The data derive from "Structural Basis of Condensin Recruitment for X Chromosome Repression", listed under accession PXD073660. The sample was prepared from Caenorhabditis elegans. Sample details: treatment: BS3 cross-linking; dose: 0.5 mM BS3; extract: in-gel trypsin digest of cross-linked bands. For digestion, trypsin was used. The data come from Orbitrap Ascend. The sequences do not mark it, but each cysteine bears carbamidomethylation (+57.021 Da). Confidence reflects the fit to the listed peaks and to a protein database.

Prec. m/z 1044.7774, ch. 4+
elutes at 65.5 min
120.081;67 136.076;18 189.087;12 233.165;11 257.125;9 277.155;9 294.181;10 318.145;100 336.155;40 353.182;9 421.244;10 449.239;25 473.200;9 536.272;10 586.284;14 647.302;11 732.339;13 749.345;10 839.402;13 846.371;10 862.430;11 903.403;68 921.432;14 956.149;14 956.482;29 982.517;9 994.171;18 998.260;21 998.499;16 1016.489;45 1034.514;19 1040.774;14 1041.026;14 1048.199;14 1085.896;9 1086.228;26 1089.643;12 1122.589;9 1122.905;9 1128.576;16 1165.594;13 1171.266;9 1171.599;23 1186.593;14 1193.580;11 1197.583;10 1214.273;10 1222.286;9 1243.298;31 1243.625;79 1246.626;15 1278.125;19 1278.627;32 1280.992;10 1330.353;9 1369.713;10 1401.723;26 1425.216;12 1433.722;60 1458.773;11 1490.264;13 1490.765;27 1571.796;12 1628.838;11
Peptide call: STFLSEQQLYLPTLGIENKPHVAFEM(ox)GLLGNSGM(ox)FFK (90%)
Modified residues: oxidation on M26 and oxidation on M34
Chemical formula: C191H291N45O56S2
Error: +1.4 ppm
Explained intensity: 80%
Bonds covered: 16 of 36
Protein: Condensin complex subunit dpy-26 (dpy-26, G5EGE9)
Observed mass: 4175.080 Da
Peak annotations: 294.18 [y2]; 732.34 [y6]; 903.40 [y8]; 1016.49 [y9]; 1186.59 [y11]; 1278.13 [y23(2+)]; 1433.72 [y26(2+)]; 956.15 [y26(3+)]; 1490.26 [y27(2+)]; 1571.80 [y28(2+)]; 1048.20 [y28(3+)]; 1085.90 [y29(3+)]; 1128.58 [y30(3+)]; 1171.27 [y31(3+)]; 1214.27 [y32(3+)]; 1243.30 [y33(3+)]; 1280.99 [y34(3+)]; 189.09 [b2]; 336.16 [b3]; 449.24 [b4]; 536.27 [b5]; 921.43 [b8]; 1034.51 [b9]; 1197.58 [b10]; 277.16 [y2-NH3]; 839.40 [y8-CH4SO]; 1122.59 [y11-CH4SO]; 1401.72 [y26-CH4SO(2+)]; 1425.22 [y26-NH3(2+)]; 318.15 [b3-H2O]; 647.30 [b6-H2O]; 1490.77 [b13-H2O]; 1628.84 [b29-NH3(2+)]; 421.24 [a4]; 257.13 [int QQ]; 473.20 [int SEQQ]; 120.08 [immonium F]; 136.08 [immonium Y]; 956.48 [y26(3+) isotope]; 1086.23 [y29(3+) isotope]; 1171.60 [y31(3+) isotope]; 1243.63 [y33(3+) isotope]; 1278.63 [y23(2+) isotope]